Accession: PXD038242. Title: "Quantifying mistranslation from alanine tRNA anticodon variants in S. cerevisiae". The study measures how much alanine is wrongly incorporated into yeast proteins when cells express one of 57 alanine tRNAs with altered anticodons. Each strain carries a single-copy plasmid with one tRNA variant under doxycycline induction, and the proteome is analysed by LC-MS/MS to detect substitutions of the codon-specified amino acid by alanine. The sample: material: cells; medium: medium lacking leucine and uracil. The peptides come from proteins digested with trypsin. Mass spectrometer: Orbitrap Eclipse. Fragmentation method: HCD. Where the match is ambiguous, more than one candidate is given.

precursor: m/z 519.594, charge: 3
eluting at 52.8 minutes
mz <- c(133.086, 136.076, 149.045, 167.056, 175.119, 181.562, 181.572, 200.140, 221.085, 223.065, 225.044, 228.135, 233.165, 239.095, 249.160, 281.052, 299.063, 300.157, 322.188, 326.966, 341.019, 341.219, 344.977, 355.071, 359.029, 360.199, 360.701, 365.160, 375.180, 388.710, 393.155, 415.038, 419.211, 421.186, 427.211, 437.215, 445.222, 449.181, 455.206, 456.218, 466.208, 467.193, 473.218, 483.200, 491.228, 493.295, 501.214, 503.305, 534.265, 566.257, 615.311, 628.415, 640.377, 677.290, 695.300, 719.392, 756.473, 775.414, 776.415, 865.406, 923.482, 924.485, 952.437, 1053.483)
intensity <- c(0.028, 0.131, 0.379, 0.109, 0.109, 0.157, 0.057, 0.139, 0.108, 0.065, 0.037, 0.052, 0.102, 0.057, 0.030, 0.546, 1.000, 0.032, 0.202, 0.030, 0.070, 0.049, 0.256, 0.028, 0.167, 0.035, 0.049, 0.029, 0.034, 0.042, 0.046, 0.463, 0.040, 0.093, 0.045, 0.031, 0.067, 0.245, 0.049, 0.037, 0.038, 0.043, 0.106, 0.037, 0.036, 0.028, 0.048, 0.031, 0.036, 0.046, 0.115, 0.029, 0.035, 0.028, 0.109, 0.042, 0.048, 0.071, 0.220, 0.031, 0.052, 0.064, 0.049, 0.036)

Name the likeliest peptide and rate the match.
NILYTSK[Acetyl]EEDFR (confident)

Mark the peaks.
ion	m/z
y1	175.119
y2	322.188
y3	437.215
y4	566.257
y5	695.300
y6	865.406
y7	952.437
y8	1053.483
b2	228.135
b3	341.219
y5-H2O	677.290
a2	200.140
Y immonium	136.076

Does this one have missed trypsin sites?
No missed cleavages.

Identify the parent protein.
Multiple RNA-binding domain-containing protein 1 (MRD1, Q06106), residues 351 to 362.